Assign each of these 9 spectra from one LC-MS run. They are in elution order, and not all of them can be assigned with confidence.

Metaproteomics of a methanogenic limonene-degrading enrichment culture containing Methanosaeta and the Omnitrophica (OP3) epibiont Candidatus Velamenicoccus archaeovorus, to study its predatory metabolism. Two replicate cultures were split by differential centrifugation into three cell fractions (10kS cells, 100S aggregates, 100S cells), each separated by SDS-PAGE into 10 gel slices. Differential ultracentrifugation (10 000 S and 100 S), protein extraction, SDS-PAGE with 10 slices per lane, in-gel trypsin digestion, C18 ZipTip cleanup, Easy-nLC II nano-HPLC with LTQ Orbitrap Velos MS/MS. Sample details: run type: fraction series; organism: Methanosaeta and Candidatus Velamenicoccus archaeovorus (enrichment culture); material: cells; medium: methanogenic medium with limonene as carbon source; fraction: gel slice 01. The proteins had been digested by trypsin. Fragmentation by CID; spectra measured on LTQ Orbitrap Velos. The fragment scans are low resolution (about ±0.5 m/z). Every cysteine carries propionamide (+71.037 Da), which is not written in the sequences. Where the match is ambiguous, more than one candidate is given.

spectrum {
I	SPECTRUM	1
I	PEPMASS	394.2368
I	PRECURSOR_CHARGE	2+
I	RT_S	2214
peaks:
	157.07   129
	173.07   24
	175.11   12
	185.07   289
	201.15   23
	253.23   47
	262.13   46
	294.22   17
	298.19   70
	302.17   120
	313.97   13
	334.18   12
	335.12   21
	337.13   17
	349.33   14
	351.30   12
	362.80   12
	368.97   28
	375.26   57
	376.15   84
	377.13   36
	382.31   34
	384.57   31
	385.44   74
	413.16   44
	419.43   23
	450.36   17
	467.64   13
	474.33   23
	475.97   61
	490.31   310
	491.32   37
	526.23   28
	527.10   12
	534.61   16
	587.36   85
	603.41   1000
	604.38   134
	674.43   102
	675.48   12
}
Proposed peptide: LAIDLSR, probability 0.99
Annotated peaks:
- a2 or y1-H2O, 157.07
- b2, 185.07
- y2, 262.13
- b3, 298.19
- y5^2, 302.17
- y3, 375.26
- b4, 413.16
- y4, 490.31
- y4 iso1, 491.32
- b5, 526.23
- b5 iso1, 527.10
- y5, 603.41
- y5 iso1, 604.38
- y6, 674.43
- y6 iso1, 675.48

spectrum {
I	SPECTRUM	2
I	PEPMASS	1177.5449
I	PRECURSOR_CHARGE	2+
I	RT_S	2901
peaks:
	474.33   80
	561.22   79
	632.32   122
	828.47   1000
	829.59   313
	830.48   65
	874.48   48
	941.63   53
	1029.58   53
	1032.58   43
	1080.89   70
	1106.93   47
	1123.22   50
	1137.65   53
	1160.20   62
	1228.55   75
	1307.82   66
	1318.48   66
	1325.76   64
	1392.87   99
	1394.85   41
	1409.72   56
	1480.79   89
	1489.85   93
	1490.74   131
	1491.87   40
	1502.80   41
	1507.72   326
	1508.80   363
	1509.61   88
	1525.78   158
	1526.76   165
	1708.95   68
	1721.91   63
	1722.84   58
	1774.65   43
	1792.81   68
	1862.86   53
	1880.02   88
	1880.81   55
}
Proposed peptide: DGTEIEGATSNSYSIPVASPSDR picked at isotope +1, probability 0.90
Annotated peaks:
- y4, 474.33
- y5, 561.22
- y6, 632.32
- y8, 828.47
- y8 iso1, 829.59
- b9, 874.48
- y9, 941.63
- b13-H2O, 1307.82
- b13, 1325.76
- y13, 1392.87
- b14-H2O, 1394.85
- b15-H2O, 1507.72
- b15-NH3, 1508.80
- b15-NH3 iso1, 1509.61
- b15, 1525.78
- b15 iso1, 1526.76
- y17, 1708.95
- b17, 1721.91
- b17 iso1, 1722.84
- b18, 1792.81
- b19-NH3, 1862.86
- b19, 1880.02

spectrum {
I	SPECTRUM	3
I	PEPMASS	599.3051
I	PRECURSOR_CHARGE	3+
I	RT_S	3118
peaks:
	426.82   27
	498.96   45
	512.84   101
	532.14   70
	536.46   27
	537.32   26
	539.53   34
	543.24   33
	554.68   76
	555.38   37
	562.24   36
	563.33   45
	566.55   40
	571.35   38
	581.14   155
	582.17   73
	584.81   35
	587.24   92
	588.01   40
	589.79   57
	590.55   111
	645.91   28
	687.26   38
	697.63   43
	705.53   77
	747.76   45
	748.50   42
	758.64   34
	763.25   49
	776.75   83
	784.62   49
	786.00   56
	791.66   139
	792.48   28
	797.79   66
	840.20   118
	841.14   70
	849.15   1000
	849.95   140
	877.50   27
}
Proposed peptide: VN(deam)GDTITLESFDEKVK, probability 0.35
Annotated peaks:
- y12^2, 705.53
- y14^2, 791.66
- y15^2, 849.15

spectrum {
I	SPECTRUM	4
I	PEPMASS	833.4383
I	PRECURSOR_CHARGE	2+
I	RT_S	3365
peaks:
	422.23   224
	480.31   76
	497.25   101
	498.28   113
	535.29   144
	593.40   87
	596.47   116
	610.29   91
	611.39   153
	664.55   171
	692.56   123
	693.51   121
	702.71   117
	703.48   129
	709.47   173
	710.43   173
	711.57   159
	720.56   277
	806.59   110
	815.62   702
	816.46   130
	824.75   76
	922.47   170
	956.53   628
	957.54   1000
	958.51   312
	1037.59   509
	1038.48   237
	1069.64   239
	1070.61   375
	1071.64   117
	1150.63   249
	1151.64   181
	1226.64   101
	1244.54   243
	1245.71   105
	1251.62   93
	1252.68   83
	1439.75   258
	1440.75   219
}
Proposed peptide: LISTTLDEEEIFQK, probability 0.90
Annotated peaks:
- y3, 422.23
- b5-H2O, 498.28
- y4, 535.29
- b6-H2O, 611.39
- y5, 664.55
- y12^2, 720.56
- prec-H2O^2, 824.75
- y7, 922.47
- y8, 1037.59
- y8 iso1, 1038.48
- y9, 1150.63
- y9 iso1, 1151.64
- b11-H2O, 1226.64
- b11, 1244.54
- b11 iso1, 1245.71
- y10, 1251.62
- y10 iso1, 1252.68
- y12, 1439.75
- y12 iso1, 1440.75

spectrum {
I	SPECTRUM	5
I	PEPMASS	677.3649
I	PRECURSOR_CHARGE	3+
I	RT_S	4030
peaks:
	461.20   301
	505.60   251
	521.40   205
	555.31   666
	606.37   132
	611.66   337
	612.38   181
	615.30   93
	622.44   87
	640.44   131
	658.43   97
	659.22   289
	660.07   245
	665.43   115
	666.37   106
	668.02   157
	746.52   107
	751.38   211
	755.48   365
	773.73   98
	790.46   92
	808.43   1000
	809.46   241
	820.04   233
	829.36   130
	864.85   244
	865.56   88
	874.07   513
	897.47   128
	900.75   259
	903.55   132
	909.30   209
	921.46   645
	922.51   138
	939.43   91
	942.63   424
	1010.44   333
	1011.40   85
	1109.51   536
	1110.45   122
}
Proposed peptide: VLAPN(deam)GTENLVIGETFNIK, probability 0.80 or VLAPNGTEN(deam)LVIGETFNIK, probability 0.20
Same sequence; the site is what is uncertain.
Annotated peaks (top candidate):
- y8^2, 461.20
- y4, 521.40
- b11^2, 555.31
- b12^2, 611.66
- y5, 622.44
- b13^2, 640.44
- b15-H2O^2, 746.52
- y6, 751.38
- b15^2, 755.48
- y7, 808.43
- y7 iso1, 809.46
- b16-H2O^2, 820.04
- b16^2, 829.36
- y16^2, 874.07
- b9, 897.47
- y17^2, 909.30
- y8, 921.46
- y8 iso1, 922.51
- b18^2, 942.63
- b10, 1010.44
- b10 iso1, 1011.40
- b11, 1109.51
- b11 iso1, 1110.45

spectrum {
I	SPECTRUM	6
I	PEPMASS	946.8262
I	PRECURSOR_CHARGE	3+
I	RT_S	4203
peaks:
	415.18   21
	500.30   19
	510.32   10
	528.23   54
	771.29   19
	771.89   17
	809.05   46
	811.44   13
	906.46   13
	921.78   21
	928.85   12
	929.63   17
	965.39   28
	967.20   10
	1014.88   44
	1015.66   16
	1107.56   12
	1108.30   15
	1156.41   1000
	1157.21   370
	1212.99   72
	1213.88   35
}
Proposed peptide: N(deam)GEIIPGEVSPSLIILNPRPSDSGGYR, probability 0.55
Annotated peaks:
- b4, 415.18
- b5, 528.23
- y17^2, 921.78
- y18^2, 965.39
- y19^2, 1014.88
- y22^2, 1156.41
- y23^2, 1212.99

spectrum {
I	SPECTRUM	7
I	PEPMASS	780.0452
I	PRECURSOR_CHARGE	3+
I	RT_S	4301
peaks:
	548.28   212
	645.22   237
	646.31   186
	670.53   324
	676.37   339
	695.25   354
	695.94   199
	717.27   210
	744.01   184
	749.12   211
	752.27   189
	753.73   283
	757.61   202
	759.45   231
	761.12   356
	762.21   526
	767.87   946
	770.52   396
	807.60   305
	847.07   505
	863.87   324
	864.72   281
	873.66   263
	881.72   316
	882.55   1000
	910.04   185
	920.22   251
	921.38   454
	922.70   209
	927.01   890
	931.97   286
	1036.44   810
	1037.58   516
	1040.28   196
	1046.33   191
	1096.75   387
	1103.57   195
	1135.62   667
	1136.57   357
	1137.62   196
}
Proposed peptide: DGGFVVAGTTGSWGN(deam)GDSDALLIK, probability 0.80
Annotated peaks:
- y12^2, 645.22
- y14^2, 717.27
- y7, 759.45
- y15^2, 767.87
- y17^2, 847.07
- y18-H2O^2, 873.66
- y18^2, 882.55
- b20^2, 927.01
- y19^2, 931.97
- b22^2, 1040.28
- b23^2, 1096.75
- y11, 1103.57

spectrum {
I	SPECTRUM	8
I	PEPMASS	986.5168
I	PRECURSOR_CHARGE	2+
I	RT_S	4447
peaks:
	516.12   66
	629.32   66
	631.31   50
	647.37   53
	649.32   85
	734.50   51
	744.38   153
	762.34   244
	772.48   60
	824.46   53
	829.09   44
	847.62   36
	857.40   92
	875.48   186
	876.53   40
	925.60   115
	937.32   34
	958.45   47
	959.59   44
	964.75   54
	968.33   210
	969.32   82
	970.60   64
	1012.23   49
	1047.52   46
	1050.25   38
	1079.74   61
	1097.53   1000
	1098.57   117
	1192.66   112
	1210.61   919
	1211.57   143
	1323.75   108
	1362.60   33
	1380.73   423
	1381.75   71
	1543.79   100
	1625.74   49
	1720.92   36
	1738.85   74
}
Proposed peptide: IDSLYGIIN(deam)GTSNYLLSK, probability 0.98
Annotated peaks:
- b6-H2O, 631.31
- b6, 649.32
- a7, 734.50
- b7-H2O, 744.38
- b7, 762.34
- y14^2, 772.48
- y7, 824.46
- y15^2, 829.09
- a8, 847.62
- b8-H2O, 857.40
- b8, 875.48
- b8 iso1, 876.53
- y8, 925.60
- b10, 1047.52
- y10, 1097.53
- y10 iso1, 1098.57
- y11-H2O, 1192.66
- y11, 1210.61
- y11 iso1, 1211.57
- y12, 1323.75
- y13-H2O, 1362.60
- y13, 1380.73
- y13 iso1, 1381.75
- y14, 1543.79
- b15, 1625.74
- b16-H2O, 1720.92
- b16, 1738.85

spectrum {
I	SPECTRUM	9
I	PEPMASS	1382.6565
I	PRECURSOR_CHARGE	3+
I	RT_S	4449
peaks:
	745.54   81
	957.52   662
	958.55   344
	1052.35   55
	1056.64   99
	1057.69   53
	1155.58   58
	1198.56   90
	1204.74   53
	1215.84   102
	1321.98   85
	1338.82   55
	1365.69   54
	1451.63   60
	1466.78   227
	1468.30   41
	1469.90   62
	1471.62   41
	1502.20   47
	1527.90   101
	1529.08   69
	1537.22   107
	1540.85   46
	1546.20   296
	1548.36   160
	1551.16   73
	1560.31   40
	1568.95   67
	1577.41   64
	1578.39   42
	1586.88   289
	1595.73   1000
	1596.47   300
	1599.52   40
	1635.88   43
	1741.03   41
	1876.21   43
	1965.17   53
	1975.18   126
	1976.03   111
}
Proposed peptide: IQYSTDNGATYPNTIVSNLNN(deam)TGTYSWLVPDNPSQTAK, probability 0.15 or IQYSTDNGATYPNTIVSNLN(deam)NTGTYSWLVPDNPSQTAK, probability 0.15 or IQYSTDNGATYPNTIVSN(deam)LNNTGTYSWLVPDNPSQTAK, probability 0.15 or IQYSTDNGATYPN(deam)TIVSNLNNTGTYSWLVPDNPSQTAK, probability 0.10
Same sequence; the site is what is uncertain.
Annotated peaks (top candidate):
- y7, 745.54
- y9, 957.52
- y9 iso1, 958.55
- y10, 1056.64
- y10 iso1, 1057.69
- y22^2, 1204.74
- y12-NH3, 1338.82
- y27^2, 1466.78
- b28^2, 1546.20
- y28^2, 1548.36
- b29^2, 1595.73
- b36^2, 1965.17